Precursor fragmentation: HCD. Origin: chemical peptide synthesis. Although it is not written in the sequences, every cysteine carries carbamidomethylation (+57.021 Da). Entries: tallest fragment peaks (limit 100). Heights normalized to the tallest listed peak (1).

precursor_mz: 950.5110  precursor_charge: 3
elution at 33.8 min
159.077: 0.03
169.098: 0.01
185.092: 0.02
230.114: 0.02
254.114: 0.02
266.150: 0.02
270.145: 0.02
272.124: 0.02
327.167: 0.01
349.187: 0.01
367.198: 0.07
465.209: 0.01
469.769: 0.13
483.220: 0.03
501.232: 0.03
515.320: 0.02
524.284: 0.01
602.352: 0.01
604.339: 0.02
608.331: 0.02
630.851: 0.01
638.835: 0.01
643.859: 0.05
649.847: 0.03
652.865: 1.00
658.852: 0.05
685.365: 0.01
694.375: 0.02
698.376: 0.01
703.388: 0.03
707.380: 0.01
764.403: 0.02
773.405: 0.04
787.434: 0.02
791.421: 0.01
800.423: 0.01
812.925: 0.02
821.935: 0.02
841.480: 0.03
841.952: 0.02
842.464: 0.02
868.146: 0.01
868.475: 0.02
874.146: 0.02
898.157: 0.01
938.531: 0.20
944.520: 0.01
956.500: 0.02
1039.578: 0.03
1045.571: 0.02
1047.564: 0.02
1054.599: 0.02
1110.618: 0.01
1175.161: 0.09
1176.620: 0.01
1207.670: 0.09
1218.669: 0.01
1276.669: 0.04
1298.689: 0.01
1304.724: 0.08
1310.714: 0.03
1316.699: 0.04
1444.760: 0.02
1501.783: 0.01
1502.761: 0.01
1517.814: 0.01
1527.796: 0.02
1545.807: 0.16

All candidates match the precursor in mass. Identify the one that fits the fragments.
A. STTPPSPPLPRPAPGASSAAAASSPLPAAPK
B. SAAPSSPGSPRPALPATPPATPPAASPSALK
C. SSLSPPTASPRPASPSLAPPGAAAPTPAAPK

Candidate B.

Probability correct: 99%
Assignments: b2 159.077; internal AP 169.098; internal PS 185.092; b3 230.114; internal PSS-H2O 254.114; internal PPA 266.150; internal PAT 270.145; internal PSS 272.124; b4 327.167; internal PATP 367.198; y10^2 469.769; b6-H2O 483.220; b6 501.232; y5 515.320; y6 602.352; y13^2 604.339; b14^2 638.835; y14-H2O^2 643.859; y14^2 652.865; y15^2 703.388; b17-H2O^2 764.403; b17^2 773.405; y17^2 787.434; b18-H2O^2 812.925; b18^2 821.935; y9 841.480; y28^3 874.146; y10 938.531; b21^2 956.500; y11 1039.578; y22^2 1054.599; y12 1110.618; y25^2 1175.161; y13 1207.670; y26^2 1218.669; b14 1276.669; y14 1304.724; y28^2 1310.714; b16 1444.760; a17 1517.814; b17-H2O 1527.796; b17 1545.807